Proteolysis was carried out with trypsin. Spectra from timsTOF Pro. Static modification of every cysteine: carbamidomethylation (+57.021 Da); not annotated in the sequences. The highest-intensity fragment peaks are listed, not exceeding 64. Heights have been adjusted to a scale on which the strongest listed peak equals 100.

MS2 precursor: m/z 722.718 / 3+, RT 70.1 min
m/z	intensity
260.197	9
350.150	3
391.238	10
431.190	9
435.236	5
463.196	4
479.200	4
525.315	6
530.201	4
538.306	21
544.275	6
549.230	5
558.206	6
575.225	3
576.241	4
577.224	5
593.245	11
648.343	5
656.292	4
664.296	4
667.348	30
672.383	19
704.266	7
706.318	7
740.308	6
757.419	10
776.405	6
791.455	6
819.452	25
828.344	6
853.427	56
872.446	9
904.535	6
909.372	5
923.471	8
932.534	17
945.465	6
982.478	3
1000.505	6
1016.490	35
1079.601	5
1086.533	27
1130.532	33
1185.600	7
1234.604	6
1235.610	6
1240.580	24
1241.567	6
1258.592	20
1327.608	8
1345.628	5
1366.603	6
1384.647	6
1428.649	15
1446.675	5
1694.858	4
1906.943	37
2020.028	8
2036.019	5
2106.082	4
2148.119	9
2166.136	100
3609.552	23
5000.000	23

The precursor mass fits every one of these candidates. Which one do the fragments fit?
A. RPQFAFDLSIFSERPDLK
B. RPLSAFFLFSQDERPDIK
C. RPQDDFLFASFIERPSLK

Best fit: B
Number of matched b and y ions: 5 for A, 14 for B and 3 for C.

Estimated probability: 99%
Peak assignments:
260.197: y2
525.315: b5
544.275: y9++
672.383: b6
757.419: y6
791.455: a7
819.452: b7
872.446: y7
904.535: a8
932.534: b8
945.465: b16-NH3++
1000.505: y8
1079.601: b9
1234.604: y10
1235.610: y10 13C
1694.858: b14
1906.943: b16
2020.028: b17
2166.136: precursor